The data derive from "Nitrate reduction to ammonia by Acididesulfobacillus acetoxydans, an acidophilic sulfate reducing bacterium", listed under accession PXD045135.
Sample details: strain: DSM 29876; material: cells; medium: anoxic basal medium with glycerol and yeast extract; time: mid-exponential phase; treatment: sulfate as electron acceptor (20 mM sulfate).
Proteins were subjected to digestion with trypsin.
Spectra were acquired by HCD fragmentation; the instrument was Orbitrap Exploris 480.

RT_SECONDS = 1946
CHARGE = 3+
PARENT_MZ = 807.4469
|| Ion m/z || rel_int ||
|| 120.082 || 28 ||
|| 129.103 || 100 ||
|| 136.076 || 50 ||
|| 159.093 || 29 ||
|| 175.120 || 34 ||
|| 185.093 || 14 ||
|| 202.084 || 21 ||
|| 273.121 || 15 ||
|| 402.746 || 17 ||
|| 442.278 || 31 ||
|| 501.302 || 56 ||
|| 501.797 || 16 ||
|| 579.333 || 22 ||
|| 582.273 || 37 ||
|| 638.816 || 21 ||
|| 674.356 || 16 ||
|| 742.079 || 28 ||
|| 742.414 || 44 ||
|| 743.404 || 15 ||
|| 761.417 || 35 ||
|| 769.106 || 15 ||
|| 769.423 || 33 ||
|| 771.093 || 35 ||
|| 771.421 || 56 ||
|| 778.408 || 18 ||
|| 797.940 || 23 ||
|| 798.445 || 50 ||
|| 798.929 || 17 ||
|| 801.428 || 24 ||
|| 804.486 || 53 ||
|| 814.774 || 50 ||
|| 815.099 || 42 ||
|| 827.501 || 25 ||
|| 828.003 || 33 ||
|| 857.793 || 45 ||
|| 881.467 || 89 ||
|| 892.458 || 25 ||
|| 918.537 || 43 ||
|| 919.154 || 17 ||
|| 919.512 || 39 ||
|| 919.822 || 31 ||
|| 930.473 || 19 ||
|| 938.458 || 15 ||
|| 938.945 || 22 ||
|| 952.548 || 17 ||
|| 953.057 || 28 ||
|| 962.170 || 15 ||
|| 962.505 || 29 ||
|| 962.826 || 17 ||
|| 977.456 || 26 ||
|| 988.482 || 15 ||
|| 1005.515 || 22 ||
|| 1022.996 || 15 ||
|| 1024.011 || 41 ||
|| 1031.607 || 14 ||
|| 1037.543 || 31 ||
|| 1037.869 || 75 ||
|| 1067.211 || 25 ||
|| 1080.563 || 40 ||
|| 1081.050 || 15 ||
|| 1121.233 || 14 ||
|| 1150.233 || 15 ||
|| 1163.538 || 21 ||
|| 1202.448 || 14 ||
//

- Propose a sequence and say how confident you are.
  DSGEKSYPIWLLLNPKHPAVR
Conf.: 0.99

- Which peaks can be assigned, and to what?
  175.120 is y1 | 442.278 is y4 | 579.333 is y5 | 804.486 is y7 | 402.746 is y7^2 | 918.537 is y8 | 1031.607 is y9 | 827.501 is y14^2 | 952.548 is y16^2 | 977.456 is b9 | 1163.538 is b10 | 582.273 is b10^2 | 638.816 is b11^2 | 136.076 is immonium Y | 159.093 is immonium W | 828.003 is y14^2 13C | 953.057 is y16^2 13C

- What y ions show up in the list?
  y1, y4, y5, y7, y8, y9, y14 and y16.

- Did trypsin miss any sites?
  After K5 and K16; 2 in total.

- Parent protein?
  Uncharacterized protein (DEACI_0572, A0A8S0VVP9), residues 12 to 32.